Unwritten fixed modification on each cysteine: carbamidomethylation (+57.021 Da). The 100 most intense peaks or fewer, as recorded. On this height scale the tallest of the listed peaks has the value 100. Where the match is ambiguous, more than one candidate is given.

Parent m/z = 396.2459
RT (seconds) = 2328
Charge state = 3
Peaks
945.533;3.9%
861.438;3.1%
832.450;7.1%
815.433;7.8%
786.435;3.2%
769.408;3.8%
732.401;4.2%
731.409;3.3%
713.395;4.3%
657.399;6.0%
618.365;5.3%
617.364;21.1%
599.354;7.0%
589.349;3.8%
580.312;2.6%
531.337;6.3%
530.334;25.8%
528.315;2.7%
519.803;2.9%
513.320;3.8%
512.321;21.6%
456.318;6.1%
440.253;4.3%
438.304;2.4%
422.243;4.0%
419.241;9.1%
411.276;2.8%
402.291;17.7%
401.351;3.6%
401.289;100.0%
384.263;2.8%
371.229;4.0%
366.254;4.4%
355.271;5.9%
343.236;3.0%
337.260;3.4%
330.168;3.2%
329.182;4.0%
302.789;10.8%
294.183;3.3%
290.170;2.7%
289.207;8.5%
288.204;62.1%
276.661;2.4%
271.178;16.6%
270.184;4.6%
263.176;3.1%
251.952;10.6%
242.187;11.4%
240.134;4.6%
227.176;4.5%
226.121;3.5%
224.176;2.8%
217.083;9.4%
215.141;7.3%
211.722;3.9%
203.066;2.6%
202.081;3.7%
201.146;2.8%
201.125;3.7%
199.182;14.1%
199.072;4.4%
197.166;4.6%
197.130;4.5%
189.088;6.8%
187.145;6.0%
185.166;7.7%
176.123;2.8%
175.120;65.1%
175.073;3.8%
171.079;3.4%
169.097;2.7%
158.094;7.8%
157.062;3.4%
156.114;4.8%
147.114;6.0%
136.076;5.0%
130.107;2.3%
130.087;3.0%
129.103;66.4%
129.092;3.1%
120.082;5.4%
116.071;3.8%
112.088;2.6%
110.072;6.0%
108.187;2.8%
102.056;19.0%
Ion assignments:
* 175.120 = y1
* 288.204 = y2
* 401.289 = y3
* 201.146 = y3(2+)
* 530.334 = y4
* 617.364 = y5
* 731.409 = y6
* 832.450 = y7
* 945.533 = y8
* 242.187 = b2
* 355.271 = b3
* 456.318 = b4
* 657.399 = b6
* 786.435 = b7
* 158.094 = y1-NH3
* 271.178 = y2-NH3
* 384.263 = y3-NH3
* 512.321 = y4-H2O
* 599.354 = y5-H2O
* 713.395 = y6-H2O
* 815.433 = y7-NH3
* 528.315 = y9-H2O(2+)
* 224.176 = b2-H2O
* 337.260 = b3-H2O
* 438.304 = b4-H2O
* 769.408 = b7-NH3
* 187.145 = internal LT-CO
* 189.088 = internal SE-CO
* 197.130 = internal LT-H2O
* 199.072 = internal SE-H2O
* 199.182 = internal II-CO
* 215.141 = internal LT
* 217.083 = internal SE
* 227.176 = internal II
* 329.182 = internal LTN
* 330.168 = internal SEI
* 343.236 = internal KLT
* 102.056 = imm(E)
* 112.088 = imm(R-NH3)
* 176.123 = y1 13C
* 289.207 = y2 13C
* 402.291 = y3 13C
* 513.320 = y4-H2O 13C
* 531.337 = y4 13C
* 618.365 = y5 13C
Leading candidate: LKLTNSEIIR
Match confidence: 0.95
Next best: -
Molecular formula: C52H95N15O16; Precursor mass error: +6.5 ppm; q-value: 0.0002; Precursor neutral mass: 1185.716 Da

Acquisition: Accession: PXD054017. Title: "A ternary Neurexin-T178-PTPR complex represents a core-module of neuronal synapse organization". Species listed for the study: Mus musculus and Rattus norvegicus. Proteins were cut into peptides with trypsin. The data were collected using HCD fragmentation.